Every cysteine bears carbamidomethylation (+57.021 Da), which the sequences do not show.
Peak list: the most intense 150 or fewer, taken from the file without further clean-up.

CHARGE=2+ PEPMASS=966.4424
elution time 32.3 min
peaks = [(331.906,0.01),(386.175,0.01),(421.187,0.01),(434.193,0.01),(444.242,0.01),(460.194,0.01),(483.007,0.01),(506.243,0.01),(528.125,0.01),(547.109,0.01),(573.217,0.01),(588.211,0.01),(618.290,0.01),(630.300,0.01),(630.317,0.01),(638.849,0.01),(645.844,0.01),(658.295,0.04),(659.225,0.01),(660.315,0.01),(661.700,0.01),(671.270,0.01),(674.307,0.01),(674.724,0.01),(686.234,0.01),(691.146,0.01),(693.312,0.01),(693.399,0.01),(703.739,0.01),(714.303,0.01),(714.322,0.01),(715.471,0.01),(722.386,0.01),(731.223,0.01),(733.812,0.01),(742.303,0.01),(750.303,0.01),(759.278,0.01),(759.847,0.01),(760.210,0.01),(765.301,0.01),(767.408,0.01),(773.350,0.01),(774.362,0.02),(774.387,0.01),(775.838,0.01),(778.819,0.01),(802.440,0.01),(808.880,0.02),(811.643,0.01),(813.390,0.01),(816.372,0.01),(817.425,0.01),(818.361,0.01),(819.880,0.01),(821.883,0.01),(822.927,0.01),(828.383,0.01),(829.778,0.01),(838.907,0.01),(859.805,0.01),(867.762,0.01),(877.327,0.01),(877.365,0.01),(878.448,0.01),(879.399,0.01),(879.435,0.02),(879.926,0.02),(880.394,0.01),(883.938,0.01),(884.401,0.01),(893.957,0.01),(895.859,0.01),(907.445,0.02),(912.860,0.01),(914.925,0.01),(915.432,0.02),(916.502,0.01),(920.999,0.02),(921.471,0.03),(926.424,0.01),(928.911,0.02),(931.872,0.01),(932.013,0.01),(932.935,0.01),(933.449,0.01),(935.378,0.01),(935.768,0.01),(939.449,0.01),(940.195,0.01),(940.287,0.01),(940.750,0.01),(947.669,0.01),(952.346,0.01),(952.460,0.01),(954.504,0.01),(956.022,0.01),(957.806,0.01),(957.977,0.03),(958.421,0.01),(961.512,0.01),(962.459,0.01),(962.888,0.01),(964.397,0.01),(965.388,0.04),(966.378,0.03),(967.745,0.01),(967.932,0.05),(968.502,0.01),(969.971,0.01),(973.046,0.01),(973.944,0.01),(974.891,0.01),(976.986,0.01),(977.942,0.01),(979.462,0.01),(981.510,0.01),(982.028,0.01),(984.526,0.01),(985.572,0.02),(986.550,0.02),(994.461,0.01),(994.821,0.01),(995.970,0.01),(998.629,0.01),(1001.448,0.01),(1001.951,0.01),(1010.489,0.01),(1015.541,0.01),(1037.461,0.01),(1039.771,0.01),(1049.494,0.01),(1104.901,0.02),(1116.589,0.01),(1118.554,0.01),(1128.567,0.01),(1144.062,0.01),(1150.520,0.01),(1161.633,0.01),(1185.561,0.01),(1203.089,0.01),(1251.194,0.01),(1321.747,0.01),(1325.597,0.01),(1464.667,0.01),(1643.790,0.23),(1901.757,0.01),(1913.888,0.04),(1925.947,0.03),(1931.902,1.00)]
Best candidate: SSNPPFTSVELDHSDSGR
Confidence in the match: possible
Not ruled out: none in contention
Marked peaks: 386.175 b4; 434.193 y4; 630.300 b6; 658.295 y6; 714.303 b7-NH3; 813.390 y15-H2O++; 818.361 b8; 879.399 b17++; 1643.790 y15

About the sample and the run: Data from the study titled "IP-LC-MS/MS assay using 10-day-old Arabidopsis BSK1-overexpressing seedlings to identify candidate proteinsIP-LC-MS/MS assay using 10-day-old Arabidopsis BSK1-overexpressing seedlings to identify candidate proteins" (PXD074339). The sample was taken from Arabidopsis thaliana. Experimental condition: material: seedlings; time: 10 days; extract: anti-GFP immunoprecipitation. Peptides were generated by digestion with trypsin. The mass spectrometer used was timsTOF Pro, with CID as the fragmentation method.